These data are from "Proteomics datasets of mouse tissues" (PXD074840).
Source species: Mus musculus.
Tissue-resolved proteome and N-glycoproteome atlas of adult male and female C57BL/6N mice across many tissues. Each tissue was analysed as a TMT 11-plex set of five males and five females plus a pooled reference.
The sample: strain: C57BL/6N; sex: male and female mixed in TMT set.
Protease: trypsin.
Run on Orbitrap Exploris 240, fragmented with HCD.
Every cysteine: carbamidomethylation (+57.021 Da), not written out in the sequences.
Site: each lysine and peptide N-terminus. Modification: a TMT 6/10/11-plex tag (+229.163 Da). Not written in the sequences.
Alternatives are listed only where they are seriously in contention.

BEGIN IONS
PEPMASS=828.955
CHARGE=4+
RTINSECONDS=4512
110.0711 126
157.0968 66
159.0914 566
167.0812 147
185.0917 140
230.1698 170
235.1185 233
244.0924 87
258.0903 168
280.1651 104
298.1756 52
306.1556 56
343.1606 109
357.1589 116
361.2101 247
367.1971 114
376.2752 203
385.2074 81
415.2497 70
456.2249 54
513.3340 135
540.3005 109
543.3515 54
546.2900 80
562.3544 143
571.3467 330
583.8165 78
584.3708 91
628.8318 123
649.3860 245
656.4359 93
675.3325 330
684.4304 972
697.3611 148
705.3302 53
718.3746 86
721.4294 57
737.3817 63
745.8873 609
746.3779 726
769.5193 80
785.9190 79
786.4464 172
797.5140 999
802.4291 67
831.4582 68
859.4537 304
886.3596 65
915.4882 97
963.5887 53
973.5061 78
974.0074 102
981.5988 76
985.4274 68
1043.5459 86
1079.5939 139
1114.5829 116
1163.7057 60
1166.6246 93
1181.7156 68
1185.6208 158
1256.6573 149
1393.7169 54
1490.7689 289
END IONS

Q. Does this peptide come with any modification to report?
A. No modification to report.

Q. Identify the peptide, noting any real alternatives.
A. MPILIPSLSWGGEVIPHAAAQEHSWK (confident, 99%)

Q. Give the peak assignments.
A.
797.51,b5+
684.43,b4+
745.89,y11++
159.09,Imm-W
571.35,b3+
1490.77,y11+
361.21,b1+
649.39,y3+
235.12,int PH
376.28,y1+
786.45,y4+
230.17,whole tag
1185.62,y8+
1256.66,y9+
697.36,y10++
167.08,int PS-H2O
562.35,y2+
185.09,int PS
110.07,Imm-H
628.83,y9++
1114.58,y7+
343.16,int GGEV
280.17,int IPS-H2O
974.01,y16++ M+1
915.49,y5+
656.44,a4+
244.09,int GGE
1043.55,y6+
385.21,int PSLS
769.52,a5+
973.51,y16++
981.60,b7+
1181.72,b9+
802.43,y12++
157.10,int PS-CO
737.38,y11-NH3++
1163.71,b9-H2O+
306.16,int PHA
1393.72,y10+
543.35,a3+
963.59,b7-H2O+
298.18,int IPS
Probably co-isolated: GQMEAIPCVVGDEEVWTSDIQYQLSPFNHAHK [z=5] - b2+ 415.25, y2+ 513.33, b3+ 546.29, y3+ 584.37, b4+ 675.33, y4+ 721.43, b6+ 859.45, y7+ 1079.59, y8+ 1166.62